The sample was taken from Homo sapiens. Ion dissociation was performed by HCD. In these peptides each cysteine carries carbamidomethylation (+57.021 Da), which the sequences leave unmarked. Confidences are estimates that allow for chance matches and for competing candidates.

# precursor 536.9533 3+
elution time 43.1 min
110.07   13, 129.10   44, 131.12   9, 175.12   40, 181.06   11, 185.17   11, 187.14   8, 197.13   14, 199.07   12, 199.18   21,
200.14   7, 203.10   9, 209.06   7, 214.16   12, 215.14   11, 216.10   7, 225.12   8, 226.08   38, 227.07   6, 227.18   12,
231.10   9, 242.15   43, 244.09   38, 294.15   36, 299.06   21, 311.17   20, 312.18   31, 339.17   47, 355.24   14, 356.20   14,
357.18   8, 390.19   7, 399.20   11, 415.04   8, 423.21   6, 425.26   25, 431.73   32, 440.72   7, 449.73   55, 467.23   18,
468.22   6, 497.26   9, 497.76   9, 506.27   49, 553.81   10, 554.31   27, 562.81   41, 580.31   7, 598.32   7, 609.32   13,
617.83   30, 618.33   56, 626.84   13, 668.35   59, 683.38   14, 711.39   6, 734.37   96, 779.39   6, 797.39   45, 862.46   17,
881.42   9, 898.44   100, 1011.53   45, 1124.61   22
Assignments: 898.44 y7, 668.35 y5, 618.33 y10-17^2, 449.73 y7^2, 506.27 y8^2, 339.17 b3-18, 1011.53 y8, 797.39 y6, 242.15 int. LQ, 562.81 y9^2, 175.12 y1, 244.09 b2, 226.08 b2-18, 312.18 y2, 617.83 y10-18^2, 554.31 y4, 425.26 y3, 1124.61 y9, 199.18 int. LL-28, 467.23 b4-18, 683.38 y11^2, 197.13 int. LT-18, 356.20 int. NLQ, 355.24 int. LQL, 626.84 y10^2, 110.07 Imm-H, 214.16 int. LQ-28, 227.18 int. LL, 399.20 y6^2, 215.14 int. LT, 553.81 y9-18^2, 497.26 y8-18^2, 881.42 y7-17, 231.10 int. TE, 203.10 int. TE-28, 497.76 y8-17^2, 187.14 int. LT-28, 357.18 b3, 390.19 y6-18^2, 216.10 a2, 440.72 y7-18^2, 598.32 b5, 580.31 b5-18, 779.39 y6-18, 227.07 b2-17
Best hit: ENLQLLTENELHR - 99%
Modified residues: none | Theoretical neutral mass: 1607.8267 Da | Matched intensity: 74% | Bond coverage: 11 of 12 | Protein's organism: Homo sapiens